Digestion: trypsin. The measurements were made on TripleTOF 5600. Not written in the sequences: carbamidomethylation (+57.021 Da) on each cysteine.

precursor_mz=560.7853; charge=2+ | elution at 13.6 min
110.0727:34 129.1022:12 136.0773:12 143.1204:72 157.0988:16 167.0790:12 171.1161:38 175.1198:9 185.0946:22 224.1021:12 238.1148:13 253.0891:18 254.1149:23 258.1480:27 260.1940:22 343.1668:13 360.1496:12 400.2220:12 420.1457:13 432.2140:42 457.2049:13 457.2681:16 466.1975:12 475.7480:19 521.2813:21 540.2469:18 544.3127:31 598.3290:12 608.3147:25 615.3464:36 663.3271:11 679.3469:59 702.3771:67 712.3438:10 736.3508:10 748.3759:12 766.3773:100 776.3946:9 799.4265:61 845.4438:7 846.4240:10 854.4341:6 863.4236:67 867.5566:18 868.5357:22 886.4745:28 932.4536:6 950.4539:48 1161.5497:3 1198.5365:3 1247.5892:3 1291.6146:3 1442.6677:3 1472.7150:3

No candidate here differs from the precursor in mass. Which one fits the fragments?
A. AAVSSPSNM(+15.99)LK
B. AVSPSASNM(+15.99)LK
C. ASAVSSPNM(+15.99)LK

B. Matches among the b and y ions: 3 for A, 10 for B and 2 for C.

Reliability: firm
Peaks accounted for: 129.1022 (y1-H2O) | 143.1204 (a2) | 157.0988 (SP-CO internal) | 171.1161 (b2) | 185.0946 (SP internal) | 258.1480 (b3) | 260.1940 (y2) | 360.1496 (SASN internal) | 400.2220 (y8-CH4SO²⁺) | 432.2140 (y8²⁺) | 457.2049 (PSASN internal) | 521.2813 (y4) | 544.3127 (y5-CH4SO) | 608.3147 (y5) | 615.3464 (y6-CH4SO) | 679.3469 (y6) | 702.3771 (y7-CH4SO) | 748.3759 (y7-H2O) | 766.3773 (y7) | 863.4236 (y8) | 932.4536 (y9-H2O) | 950.4539 (y9)